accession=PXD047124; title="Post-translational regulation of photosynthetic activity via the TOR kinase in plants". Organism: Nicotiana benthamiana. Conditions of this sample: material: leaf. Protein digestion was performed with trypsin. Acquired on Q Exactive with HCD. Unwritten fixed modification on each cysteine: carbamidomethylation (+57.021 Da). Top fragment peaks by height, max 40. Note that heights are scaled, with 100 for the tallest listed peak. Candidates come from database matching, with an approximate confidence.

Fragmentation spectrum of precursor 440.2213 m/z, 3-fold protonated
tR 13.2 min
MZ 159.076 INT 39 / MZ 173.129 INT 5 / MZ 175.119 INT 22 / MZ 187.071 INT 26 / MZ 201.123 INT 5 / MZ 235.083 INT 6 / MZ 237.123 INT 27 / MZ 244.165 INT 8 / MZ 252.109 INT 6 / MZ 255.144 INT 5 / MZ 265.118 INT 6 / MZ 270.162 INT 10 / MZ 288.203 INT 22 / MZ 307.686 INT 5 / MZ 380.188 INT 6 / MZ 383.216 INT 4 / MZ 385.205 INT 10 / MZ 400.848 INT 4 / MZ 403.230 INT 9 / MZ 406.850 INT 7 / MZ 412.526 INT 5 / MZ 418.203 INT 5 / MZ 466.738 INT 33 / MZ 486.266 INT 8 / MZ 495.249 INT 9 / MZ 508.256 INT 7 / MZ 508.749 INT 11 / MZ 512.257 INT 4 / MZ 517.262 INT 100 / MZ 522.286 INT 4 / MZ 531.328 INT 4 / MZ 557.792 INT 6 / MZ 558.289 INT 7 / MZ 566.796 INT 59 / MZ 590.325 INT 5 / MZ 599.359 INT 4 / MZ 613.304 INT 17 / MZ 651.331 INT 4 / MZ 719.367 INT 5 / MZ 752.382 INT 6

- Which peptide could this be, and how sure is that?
  1. DAVTYTEHARR	0.99

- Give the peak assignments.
  517.26 (y8^2) | 566.80 (y9^2) | 159.08 (a2) | 466.74 (y7^2) | 237.12 (int(TY-CO)) | 187.07 (b2) | 175.12 (y1) | 508.75 (y8-NH3^2) | 270.16 (y4^2) | 385.21 (y6^2) | 558.29 (y9-NH3^2) | 508.26 (y8-H2O^2) | 265.12 (int(TY)) | 557.79 (y9-H2O^2) | 752.38 (y6-NH3) | 173.13 (int(VT-CO)) | 201.12 (int(VT)) | 651.33 (y5-NH3) | 522.29 (y4-NH3)

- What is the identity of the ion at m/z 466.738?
  Ion y7^2 is the peak at m/z 466.738: the last 7 residues (YTEHARR), charge 2+.